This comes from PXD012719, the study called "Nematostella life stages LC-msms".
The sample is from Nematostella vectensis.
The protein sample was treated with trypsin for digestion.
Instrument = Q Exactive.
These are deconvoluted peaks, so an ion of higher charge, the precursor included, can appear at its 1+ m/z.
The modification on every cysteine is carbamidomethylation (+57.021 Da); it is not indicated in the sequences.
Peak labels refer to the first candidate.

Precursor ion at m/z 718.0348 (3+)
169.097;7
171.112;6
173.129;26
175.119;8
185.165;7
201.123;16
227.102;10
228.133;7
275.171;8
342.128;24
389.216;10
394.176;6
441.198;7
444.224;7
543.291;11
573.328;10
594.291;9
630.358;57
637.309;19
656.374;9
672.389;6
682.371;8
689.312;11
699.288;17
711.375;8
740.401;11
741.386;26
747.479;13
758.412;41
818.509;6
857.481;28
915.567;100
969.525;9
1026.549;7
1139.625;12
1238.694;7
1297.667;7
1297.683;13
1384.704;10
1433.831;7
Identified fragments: a2 at 173.129; b2 at 201.123; PE internal at 227.102; VQ internal at 228.133; y3 at 275.171; PED internal at 342.128; y4 at 389.216; PEDV internal at 441.198; y6 at 573.328; b5-H2O at 594.291; y7 at 630.358; b6 at 711.375; y8-NH3 at 741.386; y8 at 758.412; y9 at 857.481; y13 at 1297.667; y14 at 1384.704
Putative peptide: TVYTFVGSPEDVVQGALNGAK (confidence 99%)
Mods: none
Monoisotopic mass: 2151.0848 Da
Share of listed intensity explained: 50%
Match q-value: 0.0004
Protein match: Formimidoyltransferase-cyclodeaminase (NEMVEDRAFT_v1g162049, A7RRV9)
Residues: 79-99
Order taken from the database: T1-V2, Y3-V6, P9-V12, A16-L17, G19-K21